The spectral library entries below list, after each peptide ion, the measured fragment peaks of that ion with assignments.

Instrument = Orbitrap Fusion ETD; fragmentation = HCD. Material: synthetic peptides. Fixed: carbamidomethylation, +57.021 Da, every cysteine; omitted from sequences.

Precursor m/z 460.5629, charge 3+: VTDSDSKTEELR
101.072 [6]
102.056 [7] imm(E)
110.072 [5]
128.108 [25]
129.067 [6]
129.103 [51]
136.077 [19]
138.092 [5]
147.114 [7]
155.119 [5]
171.077 [8]
173.130 [38] a2
175.073 [8] internal DS-CO
175.120 [21] y1
181.062 [8]
185.056 [7] internal DS-H2O
189.088 [10] internal TD-CO
199.072 [6] internal TD-H2O
201.124 [20] b2
203.068 [12] internal DS
216.135 [18] internal SK
217.083 [35] internal TD
245.078 [7]
288.205 [47] y2
300.084 [10] internal DSD-H2O
301.189 [10]
318.095 [6] internal DSD
353.191 [5]
388.222 [8] y6++
417.248 [13] y3
419.142 [6] internal TDSD
422.732 [11] y7-H2O++
431.738 [37] y7++
447.238 [6]
489.251 [16] y8++
502.766 [6]
512.287 [7]
523.763 [15] y9-H2O++
532.768 [69] y9++
546.292 [25] y4
551.281 [9]
558.284 [8]
558.786 [9]
559.771 [5]
560.261 [8]
567.287 [7]
576.276 [13]
581.275 [16] y10-H2O++
590.282 [67] y10++
608.798 [20]
622.798 [6]
629.330 [9] y5-H2O
631.800 [21] y11-H2O++
640.806 [92] y11++
645.804 [6]
647.340 [100] y5
704.375 [5]
705.377 [9]
756.420 [5]
775.435 [24] y6
862.469 [32] y7
977.495 [15] y8
993.408 [4]
1064.531 [12] y9
Confidence: secure, 99%

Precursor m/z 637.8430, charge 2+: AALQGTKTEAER
101.072 [8] imm(Q)
115.088 [8] a2
129.103 [9]
131.119 [5]
143.082 [12] b2
147.114 [3]
159.077 [1] internal GT
175.120 [17] y1
178.215 [3]
186.088 [2] internal QG
187.072 [1]
211.145 [7]
242.151 [18] internal LQ
256.167 [18] b3
273.194 [10]
304.164 [2] y2
313.190 [5] internal ALQ
341.188 [2]
375.199 [12] y3
384.228 [5] b4
430.233 [4] internal KTEA
441.250 [2] b5
446.231 [5] y8++
458.224 [5]
458.724 [7]
492.253 [4]
492.749 [5]
501.257 [23] y9-H2O++
501.751 [41] y9-NH3++
504.243 [8] y4
510.262 [26] y9++
549.287 [11]
557.805 [5] y10-H2O++
558.296 [5] y10-NH3++
566.805 [59] y10++
593.809 [2] y11-NH3++
602.323 [21] y11++
605.292 [29] y5
607.811 [1]
610.781 [1]
615.833 [2]
619.800 [4]
620.316 [5]
628.311 [3]
628.839 [24] prec-H2O++
643.318 [1]
699.339 [1]
733.391 [18] y6
771.439 [2] b8
819.388 [2]
834.436 [20] y7
847.437 [2]
873.454 [6] y8-H2O
874.427 [5] y8-NH3
891.298 [2]
891.458 [100] y8
900.479 [2] b9
915.443 [5]
916.432 [6]
1001.513 [4] y9-H2O
1002.491 [13] y9-NH3
1019.518 [40] y9
1100.559 [2] b11
1132.597 [8] y10
Confidence: secure, 99%

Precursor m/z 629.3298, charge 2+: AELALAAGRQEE
102.056 [3] imm(E)
129.103 [6]
147.113 [4]
148.062 [5] y1
155.083 [5]
157.135 [6] internal LA-CO
173.093 [15] a2
175.121 [6]
178.216 [3]
183.150 [4]
185.130 [15] internal LA
187.145 [15]
201.088 [51] b2
215.140 [6] internal EL-CO
227.105 [3]
243.136 [3] internal EL
256.167 [6] internal ALA
259.094 [4] y2-H2O
272.127 [3]
286.178 [4] a3
296.163 [4] b3-H2O
298.215 [5] internal LAL
304.163 [3]
314.173 [53] b3
327.207 [4] internal ALAA
340.188 [4]
342.169 [5]
357.215 [8] a4
368.161 [4]
369.253 [4] internal LALA
382.235 [3]
385.210 [30] b4
411.228 [4]
428.255 [3]
453.272 [5]
456.249 [8]
470.298 [6] a5
480.285 [3] b5-H2O
498.297 [5] b5
507.267 [3]
507.769 [7]
527.286 [4]
542.271 [4]
561.274 [3]
565.298 [6]
569.333 [5] b6
613.309 [5]
618.288 [41] y5
619.822 [4]
620.318 [4] prec-H2O++
657.364 [4]
689.325 [61] y6
726.402 [3]
760.363 [100] y7
775.431 [3]
776.433 [4]
853.491 [5] b9
873.448 [62] y8
944.485 [45] y9
981.547 [3] b10
1042.504 [8]
1044.532 [4]
1048.421 [4]
1057.574 [16] y10
Confidence: secure, 99%

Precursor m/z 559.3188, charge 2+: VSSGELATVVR
102.056 [7] imm(E)
129.103 [8]
130.050 [3]
141.103 [3]
145.061 [6] internal SG
147.077 [3] internal SS-CO
147.113 [5]
148.061 [11]
157.134 [4] internal LA-CO
159.114 [32] a2
169.098 [10] b2-H2O
175.072 [5] internal SS
175.120 [18] y1
178.212 [3]
185.129 [3] internal LA
187.073 [7] internal GE
187.109 [30] b2
199.181 [4]
201.087 [5]
201.124 [4] internal TV
211.109 [3]
214.083 [4]
215.141 [9] internal EL-CO
217.083 [4]
219.099 [8]
228.134 [3]
243.135 [6] internal EL
256.096 [10] internal SGE-H2O
256.128 [9] b3-H2O
274.104 [15] internal SGE
274.189 [8] y2
300.157 [6] internal GEL
313.153 [4] b4-H2O
333.143 [3]
343.127 [5]
361.137 [11] internal SSGE
369.180 [5]
373.258 [11] y3
387.189 [4] internal SGEL
405.212 [3]
429.235 [4]
446.151 [3]
446.230 [3]
457.263 [13]
460.206 [3] b5
474.225 [4]
474.306 [39] y4
545.345 [73] y5
631.378 [6]
658.429 [67] y6
698.433 [4]
769.467 [6] y7-H2O
787.475 [20] y7
844.493 [44] y8
857.469 [6]
874.510 [5]
890.478 [3]
898.514 [4]
913.516 [5] y9-H2O
931.527 [100] y9
982.546 [6]
1000.541 [8] y10-H2O
1018.559 [60] y10
1028.550 [4]
Confidence: secure, 99%

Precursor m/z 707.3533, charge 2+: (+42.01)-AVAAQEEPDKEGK
129.103 [48] y1-H2O
147.114 [6] y1
171.114 [3] internal VA
175.121 [9]
178.224 [4]
198.125 [6]
199.109 [6]
200.104 [3] internal AQ
204.135 [10] y2
213.088 [5] internal PD
213.125 [47] b2
216.136 [21]
258.109 [5] internal QE
262.152 [3]
271.142 [5] internal AAQ
272.125 [6]
284.162 [54] b3
313.150 [9]
329.146 [5] internal AQE
331.163 [28]
333.182 [4] y3
341.186 [9] internal PDK
355.200 [21] b4
371.194 [10]
376.198 [3]
402.237 [7]
430.234 [17]
461.274 [9] y4
470.227 [7] internal EPDK
521.244 [4] y9-H2O++
521.738 [9] y9-NH3++
527.241 [3] internal PDKEG
530.262 [4] y9++
545.260 [23]
565.770 [9] y10++
586.336 [35]
601.295 [13] y11++
602.276 [3]
612.301 [5] b6
650.830 [7] y12++
663.843 [7]
673.355 [32] y6
689.337 [9]
697.851 [3]
698.346 [14] prec-H2O++
698.832 [9] prec-NH3++
784.384 [7] y7-H2O
802.400 [11] y7
812.430 [26]
828.380 [5]
852.422 [5]
869.452 [100]
913.429 [8] y8-H2O
931.438 [21] y8
967.454 [5]
984.480 [60]
1041.489 [6] y9-H2O
1042.474 [15] y9-NH3
1059.505 [11] y9
1083.548 [20]
1130.536 [23] y10
1180.559 [3]
1198.578 [32]
1201.574 [15] y11
Confidence: probable, 85%

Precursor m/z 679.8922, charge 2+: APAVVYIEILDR
102.388 [2]
113.396 [2]
120.082 [9]
129.103 [9]
136.077 [10] imm(Y)
141.103 [20] a2
143.119 [3] internal AV-CO
147.114 [3]
169.098 [42] b2
171.114 [4] internal AV
175.120 [23] y1
187.145 [13]
199.182 [4] internal IL-CO
207.114 [8]
215.141 [11]
222.125 [3] b3-H2O
227.178 [6] internal IL
235.109 [3]
240.136 [41] b3
240.170 [3]
249.162 [6] internal YI-CO
268.167 [30] internal PAV
277.156 [4] internal YI
290.147 [4] y2
294.183 [4]
311.209 [30] a4
339.204 [35] b4
339.243 [4]
367.237 [13] internal PAVV
378.205 [4]
401.151 [4]
403.234 [5] y3
410.279 [12] a5
438.275 [13] b5
460.761 [3]
472.282 [3]
514.236 [4]
516.320 [11] y4
530.300 [4] internal PAVVY
533.286 [4]
573.342 [4] a6
601.338 [6] b6
627.347 [3] y5-H2O
644.375 [9] y11++
645.362 [17] y5
732.391 [6]
758.445 [32] y6
795.381 [4]
796.391 [5]
845.479 [8]
866.423 [7]
867.427 [10]
871.518 [7]
921.510 [100] y7
958.570 [4]
977.533 [4]
979.505 [3]
980.512 [8]
984.583 [3]
1020.578 [95] y8
1119.648 [30] y9
1124.598 [3]
1143.568 [7]
1190.686 [27] y10
Confidence: secure, 99%